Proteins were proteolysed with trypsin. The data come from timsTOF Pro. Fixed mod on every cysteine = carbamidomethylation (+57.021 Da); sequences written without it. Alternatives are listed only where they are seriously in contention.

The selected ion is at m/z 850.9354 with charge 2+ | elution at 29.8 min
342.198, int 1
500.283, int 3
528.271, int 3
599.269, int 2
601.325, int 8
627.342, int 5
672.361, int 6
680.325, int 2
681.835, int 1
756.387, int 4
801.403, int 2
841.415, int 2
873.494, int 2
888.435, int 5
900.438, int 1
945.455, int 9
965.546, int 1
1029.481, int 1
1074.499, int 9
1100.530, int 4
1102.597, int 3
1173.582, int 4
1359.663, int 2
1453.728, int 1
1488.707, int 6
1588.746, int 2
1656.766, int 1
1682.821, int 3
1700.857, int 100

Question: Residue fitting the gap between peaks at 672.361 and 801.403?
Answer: Peak-to-peak difference 129.042; matches glutamate (E), residue mass 129.043.

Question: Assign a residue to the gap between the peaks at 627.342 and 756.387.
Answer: Observed difference: 129.045. Matching residue: glutamate (E). Residue mass: 129.043.

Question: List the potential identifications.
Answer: IVEWVEGSEAPDTIR
Match probability: 0.90

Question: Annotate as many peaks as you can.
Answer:
342.198  b3
601.325  y5
627.342  b5
672.361  y6
680.325  y12^2+
756.387  b6
801.403  y7
888.435  y8
900.438  b8
945.455  y9
1029.481  b9
1074.499  y10

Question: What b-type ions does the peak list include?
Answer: b3, b5, b6, b8 and b9.

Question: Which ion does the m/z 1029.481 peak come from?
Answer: The signal at m/z 1029.481 is annotated b9: the first 9 residues (IVEWVEGSE), charge 1+.